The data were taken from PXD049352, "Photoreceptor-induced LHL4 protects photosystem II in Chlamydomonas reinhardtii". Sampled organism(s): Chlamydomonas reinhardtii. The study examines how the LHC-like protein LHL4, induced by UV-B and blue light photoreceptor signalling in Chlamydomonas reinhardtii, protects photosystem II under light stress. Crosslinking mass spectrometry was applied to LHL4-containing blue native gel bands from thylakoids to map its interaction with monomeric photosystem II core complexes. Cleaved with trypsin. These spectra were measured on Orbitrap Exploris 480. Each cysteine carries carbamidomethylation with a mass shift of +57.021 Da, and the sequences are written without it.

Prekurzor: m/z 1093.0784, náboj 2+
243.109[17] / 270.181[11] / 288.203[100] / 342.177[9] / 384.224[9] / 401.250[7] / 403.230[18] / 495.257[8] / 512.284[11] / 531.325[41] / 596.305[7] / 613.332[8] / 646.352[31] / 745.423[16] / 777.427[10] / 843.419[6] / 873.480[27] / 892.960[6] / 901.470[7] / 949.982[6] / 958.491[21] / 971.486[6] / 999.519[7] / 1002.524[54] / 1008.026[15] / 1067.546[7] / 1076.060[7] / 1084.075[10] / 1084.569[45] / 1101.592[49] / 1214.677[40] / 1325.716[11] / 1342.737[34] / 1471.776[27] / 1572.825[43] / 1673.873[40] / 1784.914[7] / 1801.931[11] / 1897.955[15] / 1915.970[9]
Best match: GIVNQTTEQLVEQVDKDLR
Probability: 99%
Modifications: none
Theoretical neutral mass: 2184.1386 Da
Error: +1.7 ppm
Cleavages seen: 16 of 18
Protein: Protoporphyrinogen oxidase (Ppx1, Q9T0P9)
Protein positions: 459-477
Protein's organism: Chlamydomonas reinhardtii
Residues whose order the peaks leave open: G1-I2, L18-R19
Fragment matches:
- 243.109: NQ internal
- 270.181: b(3)
- 288.203: y(2)
- 342.177: VNQ internal
- 384.224: b(4)
- 403.230: y(3)
- 495.257: b(5)-17
- 512.284: b(5)
- 531.325: y(4)
- 596.305: b(6)-17
- 613.332: b(6)
- 646.352: y(5)
- 745.423: y(6)
- 843.419: b(8)
- 873.480: y(7)
- 892.960: y(15)-17(2+)
- 901.470: y(15)(2+)
- 949.982: y(16)-17(2+)
- 958.491: y(16)(2+)
- 971.486: b(9)
- 999.519: y(17)-17(2+)
- 1002.524: y(8)
- 1008.026: y(17)(2+)
- 1067.546: b(10)-17
- 1084.075: prec-18(2+)
- 1084.569: b(10)
- 1101.592: y(9)
- 1214.677: y(10)
- 1325.716: y(11)-17
- 1342.737: y(11)
- 1471.776: y(12)
- 1572.825: y(13)
- 1673.873: y(14)
- 1784.914: y(15)-17
- 1801.931: y(15)
- 1897.955: b(17)
- 1915.970: y(16)